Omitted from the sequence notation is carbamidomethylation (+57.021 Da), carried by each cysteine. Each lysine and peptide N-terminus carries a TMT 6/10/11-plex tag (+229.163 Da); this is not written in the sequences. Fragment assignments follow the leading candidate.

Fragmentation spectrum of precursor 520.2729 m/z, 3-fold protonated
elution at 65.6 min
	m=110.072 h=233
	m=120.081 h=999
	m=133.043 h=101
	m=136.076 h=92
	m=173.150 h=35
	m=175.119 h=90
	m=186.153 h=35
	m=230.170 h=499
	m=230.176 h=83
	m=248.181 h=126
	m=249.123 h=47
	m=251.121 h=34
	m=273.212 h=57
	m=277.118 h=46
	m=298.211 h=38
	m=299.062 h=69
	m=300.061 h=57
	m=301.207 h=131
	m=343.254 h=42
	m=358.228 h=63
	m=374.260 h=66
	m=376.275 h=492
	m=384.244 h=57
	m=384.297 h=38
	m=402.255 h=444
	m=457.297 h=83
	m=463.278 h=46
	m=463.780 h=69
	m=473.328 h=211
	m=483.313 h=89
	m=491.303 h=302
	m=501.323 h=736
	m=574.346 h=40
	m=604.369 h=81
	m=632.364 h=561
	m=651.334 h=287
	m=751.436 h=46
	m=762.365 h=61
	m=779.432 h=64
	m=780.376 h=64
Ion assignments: 376.275 -> y1 +K | 491.303 -> y2 +D | 651.334 -> y3 +C | 780.376 -> y4 +E | 301.207 -> b1 +A | 402.255 -> b2 +T | 501.323 -> b3 +V | 632.364 -> b4 +M | 779.432 -> b5 +F | 762.365 -> y4-18 | 384.244 -> b2-18 | 483.313 -> b3-18 | 273.212 -> a1 | 374.260 -> a2 | 473.328 -> a3 | 604.369 -> a4 | 751.436 -> a5 | 249.123 -> int. FE-28 | 277.118 -> int. FE | 120.081 -> imm. F | 133.043 -> imm. C(cam) | 230.170 -> whole tag
Candidate sequences:
* ATVMFECDK (0.99)
Modifications: only the fixed ones
Calculated monoisotopic mass: 1557.7937 Da
Mass error: +2.0 ppm
Cleavages seen: 8 of 8
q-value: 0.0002
Source protein: Membrane cofactor protein (CD46, P15529)
Protein positions: 250-258
Neutral mass: 1557.797 Da
Order not shown by the fragments: none

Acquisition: Sample from Homo sapiens. Experimental condition: run type: fraction series; material: cells; fraction: 4. The proteins underwent trypsin digestion. Data were collected with HCD fragmentation on Q Exactive HF.